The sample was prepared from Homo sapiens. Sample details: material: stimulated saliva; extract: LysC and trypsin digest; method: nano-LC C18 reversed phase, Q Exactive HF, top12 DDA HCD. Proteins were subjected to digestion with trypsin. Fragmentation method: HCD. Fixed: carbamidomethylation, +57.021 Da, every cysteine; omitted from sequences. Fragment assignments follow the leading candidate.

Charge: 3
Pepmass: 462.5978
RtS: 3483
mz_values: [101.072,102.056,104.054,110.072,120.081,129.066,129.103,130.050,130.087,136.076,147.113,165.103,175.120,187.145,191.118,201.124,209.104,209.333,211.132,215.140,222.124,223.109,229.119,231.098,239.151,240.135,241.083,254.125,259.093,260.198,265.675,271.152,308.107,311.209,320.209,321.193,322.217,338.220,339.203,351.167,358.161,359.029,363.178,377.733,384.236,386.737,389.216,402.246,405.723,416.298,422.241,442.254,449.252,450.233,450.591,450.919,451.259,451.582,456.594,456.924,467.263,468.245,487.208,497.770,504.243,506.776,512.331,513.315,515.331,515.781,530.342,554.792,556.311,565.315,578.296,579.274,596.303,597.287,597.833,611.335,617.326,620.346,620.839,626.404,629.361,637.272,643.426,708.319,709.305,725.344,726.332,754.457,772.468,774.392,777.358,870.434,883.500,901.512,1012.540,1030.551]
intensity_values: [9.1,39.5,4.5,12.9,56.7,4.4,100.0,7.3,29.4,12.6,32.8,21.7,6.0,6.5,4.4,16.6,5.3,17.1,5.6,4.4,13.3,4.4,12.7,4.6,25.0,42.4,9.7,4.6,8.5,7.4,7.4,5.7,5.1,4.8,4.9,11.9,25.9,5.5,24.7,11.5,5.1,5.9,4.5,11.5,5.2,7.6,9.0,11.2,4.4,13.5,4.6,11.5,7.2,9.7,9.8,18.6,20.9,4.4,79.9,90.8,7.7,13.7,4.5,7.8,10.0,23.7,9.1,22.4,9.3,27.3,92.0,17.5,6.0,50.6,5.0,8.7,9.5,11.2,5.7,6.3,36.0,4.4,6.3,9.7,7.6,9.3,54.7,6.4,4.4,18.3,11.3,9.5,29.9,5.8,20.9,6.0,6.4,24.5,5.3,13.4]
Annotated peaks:
129.103: y1-H2O
530.342: y4
456.924: p-NH3+++
456.594: p-H2O+++
643.426: y5
565.315: y9++
240.135: b2-NH3
102.056: E immonium
147.113: y1
772.468: y6
130.087: y1-NH3
515.781: y8++
322.217: y5++
239.151: b2-H2O
339.203: b3-NH3
901.512: y7
506.776: y8-H2O++
513.315: y4-NH3
451.259: y7++
725.344: b6-H2O
554.792: b9-H2O++
201.124: int. VE-CO
468.245: b4-NH3
416.298: y3
1030.551: y8
229.119: int. VE
377.733: y6-H2O++
442.254: y7-H2O++
726.332: b6-NH3
597.287: b5-NH3
626.404: y5-NH3
241.083: int. EE-H2O
596.303: b5-H2O
754.457: y6-H2O
512.331: y4-H2O
101.072: a1
259.093: int. EE
467.263: b4-H2O
386.737: y6++
629.361: y10++
265.675: y4++
260.198: y2
883.500: y7-H2O
611.335: b10-H2O++
556.311: y9-H2O++
271.152: int. NR
338.220: b3-H2O
1012.540: y8-H2O
384.236: int. LNR
358.161: int. VEE
231.098: int. EE-CO
363.178: b6-H2O++
First choice: QKVEEELNRLK, probability 99%
Formula: C59H104N18O20 | Theoretical neutral mass: 1384.7674 Da | Mass error: +3.0 ppm | Bonds covered: 10 of 10 | Protein match: Desmoplakin (DSP, P15924) | Organism: Homo sapiens | Order not fixed by the main ion series: none